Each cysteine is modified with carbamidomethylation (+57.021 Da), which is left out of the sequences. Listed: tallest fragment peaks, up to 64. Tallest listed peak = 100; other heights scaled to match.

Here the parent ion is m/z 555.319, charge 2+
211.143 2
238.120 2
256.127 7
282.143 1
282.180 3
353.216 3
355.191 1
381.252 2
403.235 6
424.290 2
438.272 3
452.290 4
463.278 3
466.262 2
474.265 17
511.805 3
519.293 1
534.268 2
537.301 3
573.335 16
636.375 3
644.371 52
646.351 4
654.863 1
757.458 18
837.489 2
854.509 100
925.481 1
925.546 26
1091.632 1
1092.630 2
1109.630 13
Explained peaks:
internal PI 211.143
b3-H2O 238.120
b3 256.127
internal API 282.180
internal APIA 353.216
internal PIAV 381.252
y3 403.235
a5 438.272
internal PIAVA 452.290
y9²⁺ 463.278
b5 466.262
y4 474.265
y10²⁺ 511.805
b6-H2O 519.293
b6 537.301
y5 573.335
b7 636.375
y6 644.371
y7 757.458
y8-NH3 837.489
y8 854.509
y9 925.546
precursor 1109.630
Rank 1: SPAPIAVAIDR
Chance of being right: 0.99
Molecular formula: C49H84N14O15 | Monoisotopic mass: 1108.6241 Da | Cleavages seen: 8 of 10 | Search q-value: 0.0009 | From protein: Amino acid permease (CCNA_01242, A0A0H3C7N3) | Taxon: Caulobacter vibrioides | Neutral mass: 1108.623 Da | Order not shown by the fragments: I9-R11

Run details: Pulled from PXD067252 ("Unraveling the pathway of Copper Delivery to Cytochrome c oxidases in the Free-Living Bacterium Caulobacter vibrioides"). The sample under study is from Caulobacter vibrioides NA1000. Sample details: strain: NA1000; material: whole cells. Enzyme used for proteolysis: trypsin. These spectra were measured on timsTOF Pro.